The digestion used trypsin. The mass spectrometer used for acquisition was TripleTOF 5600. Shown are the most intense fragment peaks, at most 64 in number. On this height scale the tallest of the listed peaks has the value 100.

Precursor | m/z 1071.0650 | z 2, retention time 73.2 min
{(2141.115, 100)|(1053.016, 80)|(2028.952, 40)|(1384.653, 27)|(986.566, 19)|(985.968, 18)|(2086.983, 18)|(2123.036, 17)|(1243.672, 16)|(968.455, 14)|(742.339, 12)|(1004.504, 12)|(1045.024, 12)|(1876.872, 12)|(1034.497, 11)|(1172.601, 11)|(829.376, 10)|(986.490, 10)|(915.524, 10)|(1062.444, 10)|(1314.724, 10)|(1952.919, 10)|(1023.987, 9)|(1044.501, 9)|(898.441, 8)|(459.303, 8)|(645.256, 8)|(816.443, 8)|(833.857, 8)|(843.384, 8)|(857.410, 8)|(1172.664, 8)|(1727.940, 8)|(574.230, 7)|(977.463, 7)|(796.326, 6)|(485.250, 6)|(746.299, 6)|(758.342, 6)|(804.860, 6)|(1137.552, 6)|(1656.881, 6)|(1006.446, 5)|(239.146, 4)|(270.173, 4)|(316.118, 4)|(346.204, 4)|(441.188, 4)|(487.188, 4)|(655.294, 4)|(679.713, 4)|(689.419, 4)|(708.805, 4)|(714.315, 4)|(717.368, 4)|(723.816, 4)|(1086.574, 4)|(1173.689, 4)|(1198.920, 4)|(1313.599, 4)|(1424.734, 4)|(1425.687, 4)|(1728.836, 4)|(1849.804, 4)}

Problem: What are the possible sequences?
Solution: NIWANDLAASVAVVEELQAK (99%)

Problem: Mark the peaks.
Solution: y3 at 346.204; y6 at 717.368; y7 at 816.443; y8 at 915.524; y9 at 986.566; y11 at 1172.664; y12 at 1243.672; y13 at 1314.724; y16 at 1656.881; y17 at 1727.940; b4 at 485.250; b6 at 714.315; b8 at 898.441; b14 at 1424.734; b11-H2O at 1137.552; prec at 2141.115